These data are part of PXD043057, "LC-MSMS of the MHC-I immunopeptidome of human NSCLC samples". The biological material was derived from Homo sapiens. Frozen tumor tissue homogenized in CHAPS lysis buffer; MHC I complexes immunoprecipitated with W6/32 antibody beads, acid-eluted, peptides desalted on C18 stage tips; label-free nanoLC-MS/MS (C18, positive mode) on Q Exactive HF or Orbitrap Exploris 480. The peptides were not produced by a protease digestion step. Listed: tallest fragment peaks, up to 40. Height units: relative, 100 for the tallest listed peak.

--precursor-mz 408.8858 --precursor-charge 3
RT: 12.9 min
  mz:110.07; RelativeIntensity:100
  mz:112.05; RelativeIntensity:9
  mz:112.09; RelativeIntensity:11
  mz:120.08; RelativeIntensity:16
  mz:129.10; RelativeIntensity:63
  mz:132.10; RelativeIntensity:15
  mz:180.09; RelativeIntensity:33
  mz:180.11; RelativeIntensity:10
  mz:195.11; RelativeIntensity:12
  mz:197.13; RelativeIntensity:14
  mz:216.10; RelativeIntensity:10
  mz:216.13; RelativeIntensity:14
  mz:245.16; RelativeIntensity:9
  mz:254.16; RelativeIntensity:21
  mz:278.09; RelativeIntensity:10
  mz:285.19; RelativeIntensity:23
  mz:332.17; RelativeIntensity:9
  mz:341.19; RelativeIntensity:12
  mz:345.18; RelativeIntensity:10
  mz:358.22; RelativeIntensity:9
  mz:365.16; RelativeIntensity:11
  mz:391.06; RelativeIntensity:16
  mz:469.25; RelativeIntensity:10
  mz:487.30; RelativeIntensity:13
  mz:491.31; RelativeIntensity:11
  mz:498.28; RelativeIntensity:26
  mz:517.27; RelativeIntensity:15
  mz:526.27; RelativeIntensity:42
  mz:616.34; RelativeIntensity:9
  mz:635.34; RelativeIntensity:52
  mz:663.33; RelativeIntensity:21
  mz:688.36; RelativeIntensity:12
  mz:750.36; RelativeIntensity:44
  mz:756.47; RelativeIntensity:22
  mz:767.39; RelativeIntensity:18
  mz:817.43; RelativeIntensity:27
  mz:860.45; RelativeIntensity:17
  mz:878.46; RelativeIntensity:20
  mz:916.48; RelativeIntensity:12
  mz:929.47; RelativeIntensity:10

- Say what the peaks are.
  132.10  y1
254.16  b2
341.19  b3
469.25  b4
526.27  b5
663.33  b6
332.17  b6++
750.36  b7
878.46  b8
860.45  b8-H2O
498.28  a5
635.34  a6
110.07  imm H
112.09  imm R-NH3

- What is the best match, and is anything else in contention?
  RPSQGHSKSQL (0.99)

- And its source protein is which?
  YLP motif-containing protein 1 (YLPM1, P49750), residues 234 to 244.

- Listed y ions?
  y1.

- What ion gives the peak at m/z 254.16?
  mz=254.16; ion=b2; description=the first 2 residues (RP), charge 1+

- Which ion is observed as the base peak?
  It is imm H at m/z 110.07: the immonium ion of histidine.